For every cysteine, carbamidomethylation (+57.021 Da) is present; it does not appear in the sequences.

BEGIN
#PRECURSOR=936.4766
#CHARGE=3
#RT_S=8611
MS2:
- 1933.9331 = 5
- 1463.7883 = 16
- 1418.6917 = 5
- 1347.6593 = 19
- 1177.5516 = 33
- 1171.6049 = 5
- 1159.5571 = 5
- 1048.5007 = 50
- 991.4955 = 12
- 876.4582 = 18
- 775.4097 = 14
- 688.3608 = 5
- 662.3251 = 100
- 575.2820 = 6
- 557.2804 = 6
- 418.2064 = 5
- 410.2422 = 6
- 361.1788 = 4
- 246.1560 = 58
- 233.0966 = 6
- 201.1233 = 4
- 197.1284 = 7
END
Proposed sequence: ALMTSALSDLVSLSAGLEGDTLPFGDAR
Match confidence: 0.90
Modifications: none; Formula: C121H199N31O43S; Monoisotopic mass: 2806.4059 Da; Share of listed intensity explained: 91%; Bond coverage: 13 of 27; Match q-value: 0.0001; Measured neutral mass: 2806.408 Da; Residues whose order the peaks leave open: A1-A6, D9-S14, G16-L17, T21-L22, P23-F24, A27-R28
Assignments: 201.12 internal LS, 233.10 internal MT, 246.16 y2, 361.18 y3, 418.21 y4, 557.28 b6-18, 575.28 b6, 662.33 y6, 688.36 b7, 775.41 b8, 876.46 y8, 991.50 y9, 1048.50 y10, 1159.56 y11-18, 1171.60 b12-18, 1177.55 y11, 1347.66 y13, 1418.69 y14

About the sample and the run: Sample source (organism): Microbacterium sp. Recorded for this sample: strain: HG3. Enzyme used for proteolysis: trypsin. Spectra were acquired on Q Exactive HF.